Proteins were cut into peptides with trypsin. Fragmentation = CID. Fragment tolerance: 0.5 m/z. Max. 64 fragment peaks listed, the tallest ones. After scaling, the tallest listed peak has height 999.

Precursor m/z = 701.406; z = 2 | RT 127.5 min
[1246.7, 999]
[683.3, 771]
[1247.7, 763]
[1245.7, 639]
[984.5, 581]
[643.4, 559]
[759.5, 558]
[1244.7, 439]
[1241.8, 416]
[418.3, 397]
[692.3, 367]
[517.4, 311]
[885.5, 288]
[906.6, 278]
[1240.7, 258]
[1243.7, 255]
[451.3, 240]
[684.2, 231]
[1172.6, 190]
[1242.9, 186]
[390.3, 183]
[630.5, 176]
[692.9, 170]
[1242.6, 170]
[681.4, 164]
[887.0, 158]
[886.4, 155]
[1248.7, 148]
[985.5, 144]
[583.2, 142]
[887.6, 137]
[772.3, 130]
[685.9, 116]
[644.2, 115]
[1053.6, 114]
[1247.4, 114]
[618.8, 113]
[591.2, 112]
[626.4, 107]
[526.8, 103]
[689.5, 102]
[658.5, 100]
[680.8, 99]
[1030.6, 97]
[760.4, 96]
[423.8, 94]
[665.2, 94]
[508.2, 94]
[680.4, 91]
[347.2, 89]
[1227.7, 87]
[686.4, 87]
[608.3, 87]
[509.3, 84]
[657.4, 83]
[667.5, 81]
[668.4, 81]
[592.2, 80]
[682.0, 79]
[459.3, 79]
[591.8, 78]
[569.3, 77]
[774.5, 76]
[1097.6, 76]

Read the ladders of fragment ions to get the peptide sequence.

The 2+ precursor at m/z 701.406 corresponds to a neutral mass of 1400.797 Da.

y ions, from the C-terminus, starting at water plus a proton (19.018):
y ion 643.4: +624.4 = a gap, left open
y ion 772.3: +128.9 = E
y ion 885.5: +113.2 = L/I
y ion 984.5: +99.0 = V
The gap from the last y ion to the whole peptide (MH+) is 417.3, which corresponds to L/I with the terminal +304.21

b ions, from the N-terminus, starting at a proton (1.007):
b1 418.3: +417.3 = L/I with the terminal +304.21
b2 517.4: +99.1 = V
b3 630.5: +113.1 = L/I
b4 759.5: +129.0 = E
b5 906.6: +147.1 = F
b6 1053.6: +147.0 = F
b8 1227.7: +174.1 = a gap consistent with S + S
Between the last b ion and the whole peptide (MH+ - H2O): 156.1 = R

Putting the steps together: [TMTpro]-LVLEFF<gap 174.1>R. This is not a full sequence. Each L may be isoleucine.

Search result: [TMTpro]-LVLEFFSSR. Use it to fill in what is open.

174.1 = SS (calculated 174.064)
Total: 1400.799 Da calculated, 1400.797 Da from the precursor.

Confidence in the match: confident
Peak annotations:
m/z 390.3: a1
m/z 418.3: b1
m/z 517.4: b2
m/z 630.5: b3
m/z 643.4: y5
m/z 644.2: y5 iso1
m/z 692.3: parent-H2O++
m/z 759.5: b4
m/z 760.4: b4 iso1
m/z 772.3: y6
m/z 885.5: y7
m/z 886.4: y7 iso1
m/z 906.6: b5
m/z 984.5: y8
m/z 985.5: y8 iso1
m/z 1053.6: b6
m/z 1227.7: b8